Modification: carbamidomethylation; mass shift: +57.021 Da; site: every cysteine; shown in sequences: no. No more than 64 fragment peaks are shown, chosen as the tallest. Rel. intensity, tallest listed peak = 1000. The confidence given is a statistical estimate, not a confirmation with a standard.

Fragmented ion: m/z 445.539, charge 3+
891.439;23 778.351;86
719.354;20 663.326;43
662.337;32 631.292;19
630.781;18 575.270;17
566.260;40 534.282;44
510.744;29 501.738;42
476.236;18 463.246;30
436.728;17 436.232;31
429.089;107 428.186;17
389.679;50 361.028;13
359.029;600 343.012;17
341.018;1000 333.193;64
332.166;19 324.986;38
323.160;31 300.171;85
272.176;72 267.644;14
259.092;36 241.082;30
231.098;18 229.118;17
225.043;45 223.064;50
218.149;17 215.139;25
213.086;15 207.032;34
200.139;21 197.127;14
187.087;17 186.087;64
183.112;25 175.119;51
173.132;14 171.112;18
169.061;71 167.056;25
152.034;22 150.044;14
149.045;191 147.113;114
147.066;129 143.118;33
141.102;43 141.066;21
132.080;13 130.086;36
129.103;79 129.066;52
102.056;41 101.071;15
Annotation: 175.119 -> y1 +R, 463.246 -> y3 +CK, 534.282 -> y4 +A, 267.644 -> y4++, 663.326 -> y5 +E, 332.166 -> y5++, 778.351 -> y6 +D, 389.679 -> y6++, 891.439 -> y7 +I, 510.744 -> y8++ +E, 575.270 -> y9++ +E, 186.087 -> b2 +GQ, 323.160 -> y5-H2O++, 501.738 -> y8-H2O++, 566.260 -> y9-H2O++, 630.781 -> y10-NH3++, 169.061 -> b2-NH3, 101.071 -> Imm-Q, 102.056 -> Imm-E
Plausible peptides:
#1 GQEEIDEACKR, confident
Modified residues: only the fixed ones; Elemental formula: C52H87N17O22S; Calculated mass: 1333.5932 Da; Bonds covered: 8 of 10; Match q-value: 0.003; Protein: ATP-dependent RNA helicase DHX15 (DHX15, O43143); Position in protein: 358-368; Organism: Homo sapiens; Neutral mass: 1333.595 Da

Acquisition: Sample from Homo sapiens. Proteins were subjected to digestion with trypsin. Which instrument and fragmentation? Q Exactive HF and HCD.